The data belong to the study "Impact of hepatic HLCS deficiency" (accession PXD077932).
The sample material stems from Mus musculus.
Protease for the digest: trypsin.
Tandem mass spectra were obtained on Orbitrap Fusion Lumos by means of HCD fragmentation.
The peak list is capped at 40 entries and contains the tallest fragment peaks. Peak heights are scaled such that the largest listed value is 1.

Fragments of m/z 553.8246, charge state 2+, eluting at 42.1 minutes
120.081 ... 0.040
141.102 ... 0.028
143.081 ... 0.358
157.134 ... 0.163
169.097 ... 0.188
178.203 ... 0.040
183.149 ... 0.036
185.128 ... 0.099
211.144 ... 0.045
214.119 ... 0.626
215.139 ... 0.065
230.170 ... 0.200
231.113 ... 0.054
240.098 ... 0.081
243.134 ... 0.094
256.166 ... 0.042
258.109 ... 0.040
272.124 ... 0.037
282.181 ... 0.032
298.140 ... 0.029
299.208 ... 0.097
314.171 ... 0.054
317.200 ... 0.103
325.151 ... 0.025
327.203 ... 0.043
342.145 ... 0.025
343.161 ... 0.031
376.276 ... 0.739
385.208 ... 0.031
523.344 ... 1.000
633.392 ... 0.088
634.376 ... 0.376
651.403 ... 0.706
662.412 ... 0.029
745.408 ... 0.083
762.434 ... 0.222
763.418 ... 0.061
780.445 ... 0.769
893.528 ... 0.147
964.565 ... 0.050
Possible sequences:
1. AAALEQFK(+229.16) (confidence 0.99)
Formula: C48[13C]4H84N11[15N]O14
Explained intensity: 89%
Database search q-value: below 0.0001
From protein: NAD(P) transhydrogenase, mitochondrial (Nnt, Q61941)
Location: 260-267
Species: Mus musculus
Ions assigned: y(1) (376.276), y(2) (523.344), y(3) (651.403), y(4) (780.445), y(5) (893.528), y(6) (964.565), b(2) (143.081), b(3) (214.119), b(4) (327.203), y(3)-H2O (633.392), y(3)-NH3 (634.376), y(4)-H2O (762.434), y(4)-NH3 (763.418), a(4) (299.208), int. AL-CO (157.134), int. AL (185.128), int. LE-CO (215.139), int. EQ-H2O (240.098), int. LE (243.134), int. AAL (256.166), int. EQ (258.109), int. ALE (314.171), int. AALE (385.208), imm. F (120.081), tag ion (230.170)